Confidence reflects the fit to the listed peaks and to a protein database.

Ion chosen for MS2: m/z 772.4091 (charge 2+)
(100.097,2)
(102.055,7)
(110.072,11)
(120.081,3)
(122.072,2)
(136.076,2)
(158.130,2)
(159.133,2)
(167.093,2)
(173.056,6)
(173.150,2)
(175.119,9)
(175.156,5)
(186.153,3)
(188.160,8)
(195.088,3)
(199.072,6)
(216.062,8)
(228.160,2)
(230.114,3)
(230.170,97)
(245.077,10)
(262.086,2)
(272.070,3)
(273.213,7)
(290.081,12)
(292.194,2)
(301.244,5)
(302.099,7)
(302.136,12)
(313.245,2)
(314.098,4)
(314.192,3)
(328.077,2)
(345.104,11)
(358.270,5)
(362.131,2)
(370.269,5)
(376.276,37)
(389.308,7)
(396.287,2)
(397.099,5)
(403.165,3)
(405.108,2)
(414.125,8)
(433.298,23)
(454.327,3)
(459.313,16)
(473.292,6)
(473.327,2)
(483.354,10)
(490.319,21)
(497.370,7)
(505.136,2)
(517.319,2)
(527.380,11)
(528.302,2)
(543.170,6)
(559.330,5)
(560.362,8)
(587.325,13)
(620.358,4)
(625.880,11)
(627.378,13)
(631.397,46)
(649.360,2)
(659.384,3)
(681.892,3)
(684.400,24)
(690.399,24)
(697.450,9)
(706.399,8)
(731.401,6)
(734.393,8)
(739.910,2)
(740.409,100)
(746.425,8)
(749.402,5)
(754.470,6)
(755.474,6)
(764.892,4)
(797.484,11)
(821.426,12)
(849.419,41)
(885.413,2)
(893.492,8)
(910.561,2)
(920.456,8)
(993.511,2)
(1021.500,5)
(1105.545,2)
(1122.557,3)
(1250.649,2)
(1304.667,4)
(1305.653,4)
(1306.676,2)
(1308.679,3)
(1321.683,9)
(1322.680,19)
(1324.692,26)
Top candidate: (+229.16)-EK(+100.02)FDATM(+15.99)K(+229.16) (0.40)
Precursor neutral mass: 1542.804 Da
Interpreted peaks: 376.276 is y1, 587.325 is b2, 734.393 is b3, 849.419 is b4, 920.456 is b5, 1021.500 is b6, 459.313 is y2-CH4SO, 560.362 is y3-CH4SO, 631.397 is y4-CH4SO, 746.425 is y5-CH4SO, 893.492 is y6-CH4SO, 559.330 is a2, 706.399 is a3, 821.426 is a4, 993.511 is a6, 740.409 is p-CH4SO^2, 102.055 is imm. E, 120.081 is imm. F, 230.170 is tag ion

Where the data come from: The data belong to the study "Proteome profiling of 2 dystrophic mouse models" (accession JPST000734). The sample originates from Mus musculus. Sample details: strain: C57BL/6 background; material: tibialis anterior muscle; health: mixed: healthy and Duchenne muscular dystrophy models; multiplexed genotypes: wild type, mdx, mdx52 (3 mice each); fraction: IEF fraction 23. Digestion was done with trypsin. MS instrument: Q Exactive | fragmentation: HCD.